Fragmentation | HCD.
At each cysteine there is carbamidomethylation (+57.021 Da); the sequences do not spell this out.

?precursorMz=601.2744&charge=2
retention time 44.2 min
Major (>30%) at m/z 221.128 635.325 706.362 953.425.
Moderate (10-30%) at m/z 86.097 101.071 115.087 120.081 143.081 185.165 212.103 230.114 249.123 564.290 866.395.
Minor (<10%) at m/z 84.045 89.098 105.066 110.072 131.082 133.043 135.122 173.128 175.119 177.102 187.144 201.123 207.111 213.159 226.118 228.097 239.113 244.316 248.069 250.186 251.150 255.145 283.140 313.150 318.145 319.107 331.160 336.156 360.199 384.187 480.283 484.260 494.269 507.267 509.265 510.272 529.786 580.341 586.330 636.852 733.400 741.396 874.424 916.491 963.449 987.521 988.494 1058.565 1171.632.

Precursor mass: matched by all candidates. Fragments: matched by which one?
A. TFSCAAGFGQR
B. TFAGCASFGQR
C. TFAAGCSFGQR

The answer is A. Matching b and y ions: 10 for A, 5 for B and 5 for C.

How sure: near certain, 99%
Marked peaks:
m/z 84.045: imm(Q-17)
m/z 101.071: imm(Q)
m/z 115.087: internal AA-28
m/z 120.081: imm(F)
m/z 133.043: imm(C(cam))
m/z 143.081: internal AA
m/z 175.119: y1
m/z 221.128: a2
m/z 248.069: internal SC
m/z 249.123: b2
m/z 318.145: b3-18
m/z 319.107: internal SCA
m/z 336.156: b3
m/z 360.199: y3
m/z 507.267: y4
m/z 564.290: y5
m/z 635.325: y6
m/z 706.362: y7
m/z 866.395: y8
m/z 953.425: y9